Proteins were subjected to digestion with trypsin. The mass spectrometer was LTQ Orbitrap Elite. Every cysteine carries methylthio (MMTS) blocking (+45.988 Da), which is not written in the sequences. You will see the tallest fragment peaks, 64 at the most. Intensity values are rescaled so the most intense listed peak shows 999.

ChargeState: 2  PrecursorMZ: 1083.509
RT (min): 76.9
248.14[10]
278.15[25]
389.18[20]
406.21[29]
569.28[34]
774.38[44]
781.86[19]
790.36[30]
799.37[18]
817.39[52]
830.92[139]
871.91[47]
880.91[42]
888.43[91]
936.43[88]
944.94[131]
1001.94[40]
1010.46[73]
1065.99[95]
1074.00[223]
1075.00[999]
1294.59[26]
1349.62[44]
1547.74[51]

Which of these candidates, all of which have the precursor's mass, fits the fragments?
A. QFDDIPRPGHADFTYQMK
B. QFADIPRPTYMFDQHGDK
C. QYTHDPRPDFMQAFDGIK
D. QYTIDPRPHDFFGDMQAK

A, sequence QFDDIPRPGHADFTYQMK. Matched b and y ions stand at 14 for A, 1 for B, 1 for C and 1 for D.

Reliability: high
Fragment ions: 248.14 a2, 278.15 y2, 389.18 y3-NH3, 406.21 y3, 569.28 y4, 774.38 y13++, 790.36 b14-H2O++, 799.37 b14++, 817.39 y6, 830.92 y14++, 880.91 b15++, 888.43 y15++, 936.43 b16-NH3++, 944.94 b16++, 1001.94 b17-NH3++, 1010.46 b17++, 1075.00 precursor-NH3++, 1294.59 y11, 1349.62 b12, 1547.74 y13